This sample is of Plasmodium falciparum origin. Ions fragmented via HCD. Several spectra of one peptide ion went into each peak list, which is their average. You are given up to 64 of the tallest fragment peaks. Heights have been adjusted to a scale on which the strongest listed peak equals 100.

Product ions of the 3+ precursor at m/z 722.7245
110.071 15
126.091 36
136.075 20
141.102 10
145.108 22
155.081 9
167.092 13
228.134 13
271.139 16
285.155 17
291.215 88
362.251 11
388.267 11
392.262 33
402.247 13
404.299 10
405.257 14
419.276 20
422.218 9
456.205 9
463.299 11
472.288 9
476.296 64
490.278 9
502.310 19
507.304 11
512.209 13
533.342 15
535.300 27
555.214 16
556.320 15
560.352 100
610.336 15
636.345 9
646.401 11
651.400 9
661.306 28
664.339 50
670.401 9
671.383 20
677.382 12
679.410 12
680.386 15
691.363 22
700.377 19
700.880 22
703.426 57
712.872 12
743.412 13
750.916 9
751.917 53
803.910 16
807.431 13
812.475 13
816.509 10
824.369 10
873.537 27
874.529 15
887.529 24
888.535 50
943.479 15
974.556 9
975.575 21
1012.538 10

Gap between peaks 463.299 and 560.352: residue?
Gap 97.053: proline (P), residue mass 97.053.

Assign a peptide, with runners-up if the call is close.
* (+144.10)-NYLEPGK(+144.10)EC(+57.02)VQPATK(+144.10) (prob. 99%)

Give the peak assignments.
y4+ (560.352) | y1+ (291.215) | y11++ (751.917) | b4+ (664.339) | y2+ (392.262) | b3+ (535.300) | whole tag (145.108) | imm. Y (136.075) | y5-NH3+ (671.383) | b11++ (803.910) | b8++ (610.336) | int(EPGK(+144.10)) (556.320) | y12-H2O++ (807.431) | y3+ (463.299) | a3+ (507.304) | b2+ (422.218) | y5-H2O+ (670.401) | a4+ (636.345)

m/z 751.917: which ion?
At m/z 751.917 the ion is y11++, which denotes the last 11 residues (PGKECVQPATK), charge 2+.

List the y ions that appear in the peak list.
y1, y2, y3, y4 and y11.

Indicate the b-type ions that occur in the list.
b2, b3, b4, b8 and b11.